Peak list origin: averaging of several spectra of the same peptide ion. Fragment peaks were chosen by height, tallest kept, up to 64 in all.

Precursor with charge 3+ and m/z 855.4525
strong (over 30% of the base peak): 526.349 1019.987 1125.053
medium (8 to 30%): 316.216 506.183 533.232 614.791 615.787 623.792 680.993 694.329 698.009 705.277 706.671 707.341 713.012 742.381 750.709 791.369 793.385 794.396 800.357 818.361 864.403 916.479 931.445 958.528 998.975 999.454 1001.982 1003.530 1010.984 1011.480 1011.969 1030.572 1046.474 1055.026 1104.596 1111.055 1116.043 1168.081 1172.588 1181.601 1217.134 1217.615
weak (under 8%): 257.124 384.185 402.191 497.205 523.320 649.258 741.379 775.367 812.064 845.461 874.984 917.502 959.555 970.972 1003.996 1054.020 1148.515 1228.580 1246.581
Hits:
- AATGTMDGIIDTVSAWHPITPLLAL (0.99)
Modifications: none | Formula: C116H186N28O35S | Intensity explained: 55% | Bonds covered: 12 of 24
Peak labels:
316.22,y3
384.19,b5-H2O
402.19,b5
526.35,y5
533.23,b6
705.28,b8
800.36,b9-H2O
818.36,b9
864.40,b17^2
931.45,b10
1010.98,b20-H2O^2
1011.48,b20-H2O^2 isotope
1011.97,b20-H2O^2 2nd isotope
1019.99,b20^2
1046.47,b11
1116.04,b22-H2O^2
1125.05,b22^2
1172.59,b23-H2O^2
1181.60,b23^2
1217.13,b24^2
1217.62,b24^2 isotope
1228.58,b13-H2O
1246.58,b13

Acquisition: Biological source: Zea mays. The method of fragmentation was CID.